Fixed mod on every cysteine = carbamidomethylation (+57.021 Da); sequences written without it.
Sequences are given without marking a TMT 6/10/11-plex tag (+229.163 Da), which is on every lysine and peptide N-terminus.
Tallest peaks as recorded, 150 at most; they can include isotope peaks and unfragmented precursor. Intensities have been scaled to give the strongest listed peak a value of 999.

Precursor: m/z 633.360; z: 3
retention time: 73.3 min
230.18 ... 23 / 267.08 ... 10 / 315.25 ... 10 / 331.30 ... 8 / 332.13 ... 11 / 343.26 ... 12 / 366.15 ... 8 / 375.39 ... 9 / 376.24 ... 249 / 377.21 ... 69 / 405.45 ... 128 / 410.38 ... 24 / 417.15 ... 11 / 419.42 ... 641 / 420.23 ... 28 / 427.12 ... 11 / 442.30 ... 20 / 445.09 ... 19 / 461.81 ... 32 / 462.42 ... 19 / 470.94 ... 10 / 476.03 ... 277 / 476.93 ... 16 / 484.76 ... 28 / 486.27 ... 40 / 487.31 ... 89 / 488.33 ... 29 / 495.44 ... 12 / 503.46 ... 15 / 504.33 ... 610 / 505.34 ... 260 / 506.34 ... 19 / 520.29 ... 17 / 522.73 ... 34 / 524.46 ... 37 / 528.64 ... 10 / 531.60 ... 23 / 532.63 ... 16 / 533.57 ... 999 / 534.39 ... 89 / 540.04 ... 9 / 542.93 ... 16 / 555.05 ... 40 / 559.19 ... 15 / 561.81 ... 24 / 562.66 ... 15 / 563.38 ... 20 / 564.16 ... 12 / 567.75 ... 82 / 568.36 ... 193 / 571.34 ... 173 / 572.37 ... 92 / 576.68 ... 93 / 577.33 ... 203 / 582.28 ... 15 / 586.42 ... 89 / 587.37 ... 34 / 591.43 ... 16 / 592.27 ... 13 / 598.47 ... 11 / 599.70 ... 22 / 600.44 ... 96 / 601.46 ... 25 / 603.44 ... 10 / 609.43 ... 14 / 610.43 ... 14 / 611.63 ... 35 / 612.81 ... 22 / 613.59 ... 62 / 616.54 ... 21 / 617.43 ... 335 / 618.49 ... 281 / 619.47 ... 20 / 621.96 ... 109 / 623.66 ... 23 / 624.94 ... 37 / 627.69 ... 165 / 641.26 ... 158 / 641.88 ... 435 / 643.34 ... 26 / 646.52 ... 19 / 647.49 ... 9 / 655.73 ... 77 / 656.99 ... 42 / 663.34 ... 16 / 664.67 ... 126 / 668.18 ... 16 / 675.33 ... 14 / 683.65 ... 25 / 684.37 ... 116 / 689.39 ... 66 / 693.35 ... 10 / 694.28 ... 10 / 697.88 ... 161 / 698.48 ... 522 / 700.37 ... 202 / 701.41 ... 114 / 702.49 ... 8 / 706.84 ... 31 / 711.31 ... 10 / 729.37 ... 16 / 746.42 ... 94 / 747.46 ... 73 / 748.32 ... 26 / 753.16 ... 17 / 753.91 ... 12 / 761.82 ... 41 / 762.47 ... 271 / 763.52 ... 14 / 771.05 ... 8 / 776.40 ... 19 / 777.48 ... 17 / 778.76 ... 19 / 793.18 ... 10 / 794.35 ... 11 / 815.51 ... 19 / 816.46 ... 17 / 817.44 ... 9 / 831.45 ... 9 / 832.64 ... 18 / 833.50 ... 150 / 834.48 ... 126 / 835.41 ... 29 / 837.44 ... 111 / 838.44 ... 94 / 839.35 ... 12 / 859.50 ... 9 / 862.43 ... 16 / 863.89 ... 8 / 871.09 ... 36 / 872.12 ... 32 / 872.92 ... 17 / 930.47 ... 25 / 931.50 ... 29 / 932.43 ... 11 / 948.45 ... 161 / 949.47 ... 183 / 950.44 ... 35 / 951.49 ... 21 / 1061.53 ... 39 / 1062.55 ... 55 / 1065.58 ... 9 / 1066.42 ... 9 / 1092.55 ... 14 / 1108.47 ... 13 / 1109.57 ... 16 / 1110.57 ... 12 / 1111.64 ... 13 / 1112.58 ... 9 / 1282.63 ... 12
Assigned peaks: 376.24 (y1); 504.33 (y2); 617.43 (y3); 746.42 (y4); 833.50 (y5); 948.45 (y6); 1061.53 (y7); 664.67 (y9++); 442.30 (b2); 571.34 (b3); 700.37 (b4); 837.44 (b5); 419.42 (b5++); 476.03 (b6++); 533.57 (b7++); 576.68 (b8++); 641.26 (b9++); 697.88 (b10++); 761.82 (b11++); 487.31 (y2-NH3); 930.47 (y6-H2O); 931.50 (y6-NH3); 567.75 (b8-H2O++); 627.69 (p-H2O+++); 377.21 (y1 M+1); 488.33 (y2-NH3 M+1); 505.34 (y2 M+1); 701.41 (b4 M+1); 932.43 (y6-NH3 M+1)
Putative peptide: LVEEHLDSEIQK 0.99
Molecular formula: C78[13C]8H142N18[15N]2O27; Calculated monoisotopic mass: 1897.0562 Da; Share of listed intensity explained: 52%; Neutral mass: 1897.058 Da

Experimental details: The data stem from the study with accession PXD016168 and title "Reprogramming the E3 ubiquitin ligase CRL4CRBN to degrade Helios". The sample was obtained from Homo sapiens. Recorded for this sample: run type: fraction series; strain: Jurkat; material: cells; health: T-cell acute lymphoblastic leukemia cell line; time: 4 hours; tmt channels: vehicle (DMSO) x3, ALV1 1 µM, ALV2 1 µM; fraction: 1. Enzyme: trypsin. The peptide ions were fragmented by CID; the mass spectrometer was Orbitrap Fusion Lumos. Fragments were measured at unit resolution, so match them within 0.5 m/z.